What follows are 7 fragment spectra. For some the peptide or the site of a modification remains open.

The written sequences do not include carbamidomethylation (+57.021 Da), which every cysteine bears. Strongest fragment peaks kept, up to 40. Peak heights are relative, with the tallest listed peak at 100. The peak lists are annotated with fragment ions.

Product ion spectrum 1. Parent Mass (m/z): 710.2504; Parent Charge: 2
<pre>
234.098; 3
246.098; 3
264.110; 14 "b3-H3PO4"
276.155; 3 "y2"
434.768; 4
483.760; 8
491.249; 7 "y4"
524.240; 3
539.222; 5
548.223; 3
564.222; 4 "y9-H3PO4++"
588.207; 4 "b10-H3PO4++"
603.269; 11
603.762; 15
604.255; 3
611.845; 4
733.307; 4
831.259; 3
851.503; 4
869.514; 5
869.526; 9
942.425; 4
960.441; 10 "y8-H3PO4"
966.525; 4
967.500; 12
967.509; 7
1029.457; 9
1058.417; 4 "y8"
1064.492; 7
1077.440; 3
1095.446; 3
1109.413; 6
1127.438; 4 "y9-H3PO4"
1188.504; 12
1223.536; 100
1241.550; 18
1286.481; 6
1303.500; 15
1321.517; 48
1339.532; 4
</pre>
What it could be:
  GHS[Phospho]ERS[Phospho]DTNEK - probable, 85%
Matched intensity: 13%
Precursor neutral mass: 1418.486 Da

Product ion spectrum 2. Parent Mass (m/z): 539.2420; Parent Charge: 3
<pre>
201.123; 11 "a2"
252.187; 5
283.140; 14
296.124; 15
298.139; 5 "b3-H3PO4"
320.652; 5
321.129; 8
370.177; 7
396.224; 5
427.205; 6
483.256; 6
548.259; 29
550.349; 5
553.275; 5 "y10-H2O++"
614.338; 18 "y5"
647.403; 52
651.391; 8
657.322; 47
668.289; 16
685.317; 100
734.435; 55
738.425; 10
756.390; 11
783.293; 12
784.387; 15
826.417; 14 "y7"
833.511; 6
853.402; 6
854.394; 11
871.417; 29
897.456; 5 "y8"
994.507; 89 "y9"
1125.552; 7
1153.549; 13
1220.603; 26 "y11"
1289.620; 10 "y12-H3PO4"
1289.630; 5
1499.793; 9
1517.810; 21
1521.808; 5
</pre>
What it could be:
  DLS[Phospho]PEPAPDEGPRR - probable, 90%
Matched intensity: 25%
Precursor neutral mass: 1614.704 Da

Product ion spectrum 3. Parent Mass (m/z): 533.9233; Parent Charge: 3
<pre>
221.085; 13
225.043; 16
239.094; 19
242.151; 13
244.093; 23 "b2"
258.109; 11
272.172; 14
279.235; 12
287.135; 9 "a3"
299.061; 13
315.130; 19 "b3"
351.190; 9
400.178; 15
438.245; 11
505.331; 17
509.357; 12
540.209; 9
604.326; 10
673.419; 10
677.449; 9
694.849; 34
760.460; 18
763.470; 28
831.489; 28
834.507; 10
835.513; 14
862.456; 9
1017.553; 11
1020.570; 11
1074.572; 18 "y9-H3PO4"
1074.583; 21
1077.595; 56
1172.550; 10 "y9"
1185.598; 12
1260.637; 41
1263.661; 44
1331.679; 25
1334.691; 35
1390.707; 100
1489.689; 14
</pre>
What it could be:
  NEAIVM[Oxidation]KEAS[Phospho]RQK - probable, 90%
Matched intensity: 10%
Precursor neutral mass: 1598.748 Da

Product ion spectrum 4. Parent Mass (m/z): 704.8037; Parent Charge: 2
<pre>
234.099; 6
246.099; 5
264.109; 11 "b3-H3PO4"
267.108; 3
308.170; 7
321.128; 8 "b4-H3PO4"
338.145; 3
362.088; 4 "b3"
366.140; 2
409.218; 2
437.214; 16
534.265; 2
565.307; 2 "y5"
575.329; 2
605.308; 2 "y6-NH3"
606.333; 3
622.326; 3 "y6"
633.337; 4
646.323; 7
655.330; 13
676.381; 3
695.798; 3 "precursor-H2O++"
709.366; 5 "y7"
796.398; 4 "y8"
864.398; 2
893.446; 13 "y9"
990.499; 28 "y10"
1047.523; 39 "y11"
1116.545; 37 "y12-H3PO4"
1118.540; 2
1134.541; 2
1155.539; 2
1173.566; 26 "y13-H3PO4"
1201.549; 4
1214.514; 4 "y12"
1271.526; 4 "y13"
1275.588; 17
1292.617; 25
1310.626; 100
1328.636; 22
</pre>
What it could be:
  HGS[Phospho]GPPSSGGGLYR - secure, 99%
Matched intensity: 43%
Precursor neutral mass: 1407.593 Da

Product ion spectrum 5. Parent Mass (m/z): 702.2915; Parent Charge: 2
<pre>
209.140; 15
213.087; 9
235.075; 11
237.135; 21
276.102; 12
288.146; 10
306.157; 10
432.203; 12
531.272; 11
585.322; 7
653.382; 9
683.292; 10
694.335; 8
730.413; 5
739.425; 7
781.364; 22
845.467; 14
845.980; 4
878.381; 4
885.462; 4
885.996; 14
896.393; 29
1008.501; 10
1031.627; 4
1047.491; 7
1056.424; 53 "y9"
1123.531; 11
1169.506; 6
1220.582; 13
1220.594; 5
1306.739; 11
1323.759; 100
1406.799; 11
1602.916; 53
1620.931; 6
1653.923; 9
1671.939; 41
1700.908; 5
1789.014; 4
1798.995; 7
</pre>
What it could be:
  SLM[Oxidation]S[Phospho]LGNEAEEK - uncertain, 55%
  MPS[Phospho]DSDDSLTKK - outside chance, 5%
The evidence is split between these peptides.
Precursor neutral mass: 1402.568 Da

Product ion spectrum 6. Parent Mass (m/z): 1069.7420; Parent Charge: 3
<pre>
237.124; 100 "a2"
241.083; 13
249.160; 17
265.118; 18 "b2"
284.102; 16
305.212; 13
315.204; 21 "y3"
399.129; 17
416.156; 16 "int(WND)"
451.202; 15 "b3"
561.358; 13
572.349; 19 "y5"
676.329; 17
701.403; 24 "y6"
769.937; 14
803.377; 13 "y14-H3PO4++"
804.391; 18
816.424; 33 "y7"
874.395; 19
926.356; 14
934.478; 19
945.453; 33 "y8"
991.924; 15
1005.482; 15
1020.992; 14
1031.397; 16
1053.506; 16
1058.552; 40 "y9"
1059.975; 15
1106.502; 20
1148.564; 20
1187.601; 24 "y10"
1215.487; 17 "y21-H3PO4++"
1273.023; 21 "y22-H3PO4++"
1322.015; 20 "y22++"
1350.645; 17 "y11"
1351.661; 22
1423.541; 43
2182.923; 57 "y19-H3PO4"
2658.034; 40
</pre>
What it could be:
  TYWNDSCGEDM[Oxidation]EAS[Phospho]DYELEDETRPAK - secure, 98%
Matched intensity: 53%
Precursor neutral mass: 3206.204 Da

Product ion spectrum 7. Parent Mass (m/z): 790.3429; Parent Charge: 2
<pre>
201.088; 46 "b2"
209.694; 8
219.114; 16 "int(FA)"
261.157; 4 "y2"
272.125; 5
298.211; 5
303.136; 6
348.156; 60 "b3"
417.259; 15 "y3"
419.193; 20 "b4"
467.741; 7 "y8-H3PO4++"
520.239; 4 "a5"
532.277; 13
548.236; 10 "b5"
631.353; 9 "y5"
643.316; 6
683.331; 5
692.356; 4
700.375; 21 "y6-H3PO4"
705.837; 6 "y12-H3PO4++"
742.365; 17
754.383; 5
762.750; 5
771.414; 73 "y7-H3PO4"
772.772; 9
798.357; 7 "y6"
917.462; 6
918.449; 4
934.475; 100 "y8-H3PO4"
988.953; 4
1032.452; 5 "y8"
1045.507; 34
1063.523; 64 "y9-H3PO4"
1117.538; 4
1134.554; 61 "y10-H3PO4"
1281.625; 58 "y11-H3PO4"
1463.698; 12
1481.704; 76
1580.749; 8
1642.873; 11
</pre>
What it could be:
  AEFAEYAS[Phospho]VDRNK - secure, 99%
Matched intensity: 70%
Precursor neutral mass: 1578.671 Da

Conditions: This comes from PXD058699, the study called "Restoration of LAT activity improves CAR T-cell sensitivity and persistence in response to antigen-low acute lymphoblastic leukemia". Species sampled: Homo sapiens. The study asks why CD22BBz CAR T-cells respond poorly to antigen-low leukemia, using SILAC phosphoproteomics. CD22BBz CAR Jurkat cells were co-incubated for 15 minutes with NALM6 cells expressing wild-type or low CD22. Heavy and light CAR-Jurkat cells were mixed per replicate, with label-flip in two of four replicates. SDS/TCEP lysis, SP3 digestion with Lys-C/trypsin, TiO2 then Fe-NTA phosphopeptide enrichment, high-pH C18 fractionation into 12 concatenated fractions; SILAC (light/medium/heavy) analysed on Q Exactive HF-X. The enzyme used for digestion was trypsin. The data come from Q Exactive HF-X. Multiply charged fragments may be listed at their singly charged m/z, since the data were charge-deconvoluted.